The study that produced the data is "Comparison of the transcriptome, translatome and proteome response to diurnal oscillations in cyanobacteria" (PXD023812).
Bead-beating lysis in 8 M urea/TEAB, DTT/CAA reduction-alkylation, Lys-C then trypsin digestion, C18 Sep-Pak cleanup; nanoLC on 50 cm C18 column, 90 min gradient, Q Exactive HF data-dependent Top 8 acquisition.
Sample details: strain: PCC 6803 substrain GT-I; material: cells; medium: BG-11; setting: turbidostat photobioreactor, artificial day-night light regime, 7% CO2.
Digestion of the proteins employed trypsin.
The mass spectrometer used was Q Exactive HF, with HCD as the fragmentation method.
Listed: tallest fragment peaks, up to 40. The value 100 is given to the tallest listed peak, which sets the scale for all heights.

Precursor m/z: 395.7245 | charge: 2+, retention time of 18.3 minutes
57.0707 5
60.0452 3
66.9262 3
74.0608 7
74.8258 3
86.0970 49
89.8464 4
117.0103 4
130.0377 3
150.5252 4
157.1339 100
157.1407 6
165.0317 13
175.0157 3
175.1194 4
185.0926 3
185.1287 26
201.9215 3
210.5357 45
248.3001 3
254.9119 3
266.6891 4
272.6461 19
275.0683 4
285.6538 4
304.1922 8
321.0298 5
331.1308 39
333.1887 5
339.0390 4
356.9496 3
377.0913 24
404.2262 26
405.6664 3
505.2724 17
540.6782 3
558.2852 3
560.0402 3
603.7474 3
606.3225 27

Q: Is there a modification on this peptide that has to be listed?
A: None.

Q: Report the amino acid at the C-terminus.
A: Arginine, i.e. R.

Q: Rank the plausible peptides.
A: AITTAASR, very high

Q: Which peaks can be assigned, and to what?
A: {"60.05": "imm(S)", "74.06": "imm(T)", "86.10": "imm(L/I)", "157.13": "a2", "175.12": "y1", "185.13": "b2", "333.19": "y3", "404.23": "y4", "505.27": "y5", "606.32": "y6"}

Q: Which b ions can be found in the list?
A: b2.

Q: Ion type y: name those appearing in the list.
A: y1, y3, y4, y5 and y6.

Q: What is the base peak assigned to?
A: The ion observed at m/z 157.1339 is a2. It represents the first 2 residues (AI), charge 1+, minus CO.